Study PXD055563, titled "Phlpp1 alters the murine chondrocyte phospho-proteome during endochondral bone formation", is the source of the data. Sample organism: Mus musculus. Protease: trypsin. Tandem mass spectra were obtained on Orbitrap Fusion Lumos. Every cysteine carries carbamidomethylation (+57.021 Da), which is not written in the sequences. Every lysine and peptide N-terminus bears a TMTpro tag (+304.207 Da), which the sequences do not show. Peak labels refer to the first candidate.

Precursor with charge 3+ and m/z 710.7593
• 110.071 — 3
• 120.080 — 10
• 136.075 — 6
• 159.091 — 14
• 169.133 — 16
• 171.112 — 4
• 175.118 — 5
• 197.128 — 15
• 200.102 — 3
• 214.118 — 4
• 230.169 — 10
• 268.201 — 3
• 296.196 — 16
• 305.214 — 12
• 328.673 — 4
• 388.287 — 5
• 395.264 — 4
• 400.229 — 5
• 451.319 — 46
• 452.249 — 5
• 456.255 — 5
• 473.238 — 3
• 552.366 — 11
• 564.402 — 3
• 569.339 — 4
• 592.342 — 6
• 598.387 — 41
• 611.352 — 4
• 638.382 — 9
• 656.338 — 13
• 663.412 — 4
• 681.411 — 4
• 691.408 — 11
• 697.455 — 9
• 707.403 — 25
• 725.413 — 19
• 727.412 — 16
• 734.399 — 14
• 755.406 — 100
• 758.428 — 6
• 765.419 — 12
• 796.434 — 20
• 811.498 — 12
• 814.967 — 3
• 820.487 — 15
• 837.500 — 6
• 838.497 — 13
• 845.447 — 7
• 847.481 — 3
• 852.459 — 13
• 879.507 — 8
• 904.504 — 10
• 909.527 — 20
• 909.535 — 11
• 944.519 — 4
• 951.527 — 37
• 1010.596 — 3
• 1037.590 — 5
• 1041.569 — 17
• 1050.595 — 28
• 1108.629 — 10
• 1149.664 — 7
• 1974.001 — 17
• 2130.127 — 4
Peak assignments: 451.319 y1+ | 598.387 y2+ | 697.455 y3+ | 811.498 y4+ | 452.249 b1+ | 656.338 b3+ | 755.406 b4+ | 852.459 b5+ | 951.527 b6+ | 1050.595 b7+ | 1149.664 b8+ | 592.342 b3-CH4SO+ | 691.408 b4-CH4SO+ | 727.412 a4+ | 169.133 internal VP-CO | 171.112 internal VA | 197.128 internal VP | 214.118 internal VN | 296.196 internal VPV | 395.264 internal VPVV | 120.080 imm F | 305.214 tag ion
Potential peptides:
1. M(+15.99)FGVPVVVAVNVFK | 0.99
Mods: oxidation on M1; Precursor error: -0.3 ppm; Bond coverage: 11 of 13; Source protein: C-1-tetrahydrofolate synthase, cytoplasmic (Mthfd1, Q922D8); Residues: 747-760; Species: Mus musculus; Neutral mass: 2129.256 Da; Residues whose order the peaks leave open: F2-G3, A9-V10